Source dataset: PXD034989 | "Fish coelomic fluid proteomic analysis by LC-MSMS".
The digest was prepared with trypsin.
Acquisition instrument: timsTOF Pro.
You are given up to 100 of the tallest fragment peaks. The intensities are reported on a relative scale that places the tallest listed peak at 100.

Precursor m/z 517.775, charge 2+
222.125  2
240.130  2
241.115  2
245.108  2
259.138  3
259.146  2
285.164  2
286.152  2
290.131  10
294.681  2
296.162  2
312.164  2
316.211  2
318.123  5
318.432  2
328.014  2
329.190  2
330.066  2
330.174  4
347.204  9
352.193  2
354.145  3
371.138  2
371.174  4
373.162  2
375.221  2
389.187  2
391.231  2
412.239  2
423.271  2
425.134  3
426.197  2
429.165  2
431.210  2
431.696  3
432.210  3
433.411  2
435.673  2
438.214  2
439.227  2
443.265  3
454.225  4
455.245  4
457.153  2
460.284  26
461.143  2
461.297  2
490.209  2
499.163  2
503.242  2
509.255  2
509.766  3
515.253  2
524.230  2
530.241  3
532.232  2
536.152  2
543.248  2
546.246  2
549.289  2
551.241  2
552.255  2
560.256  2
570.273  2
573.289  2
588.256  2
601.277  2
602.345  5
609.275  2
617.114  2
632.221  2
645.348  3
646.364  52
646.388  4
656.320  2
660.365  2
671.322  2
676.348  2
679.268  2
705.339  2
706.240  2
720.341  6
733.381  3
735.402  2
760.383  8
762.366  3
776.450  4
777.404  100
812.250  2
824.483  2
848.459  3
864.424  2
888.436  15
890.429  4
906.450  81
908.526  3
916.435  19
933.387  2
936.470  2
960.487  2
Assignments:
m/z 240.130: b2-H2O
m/z 241.115: b2-NH3
m/z 259.138: y2-NH3
m/z 290.131: internal MW-CO
m/z 318.123: internal MW
m/z 329.190: y3-H2O
m/z 330.174: y3-NH3
m/z 347.204: y3
m/z 371.174: b3-H2O
m/z 389.187: b3
m/z 431.210: internal MWL
m/z 443.265: y4-NH3
m/z 460.284: y4
m/z 509.255: p-NH3++
m/z 560.256: internal EMWL
m/z 646.364: y5
m/z 671.322: b5-NH3
m/z 760.383: y6-NH3
m/z 777.404: y6
m/z 888.436: y7-H2O
m/z 906.450: y7
Assignment: KEMWLATR - 98%
Chemical formula: C46H75N13O12S | Monoisotopic mass: 1033.5379 Da | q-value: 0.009 | Observed mass: 1033.535 Da | Residues whose order the peaks leave open: A6-R8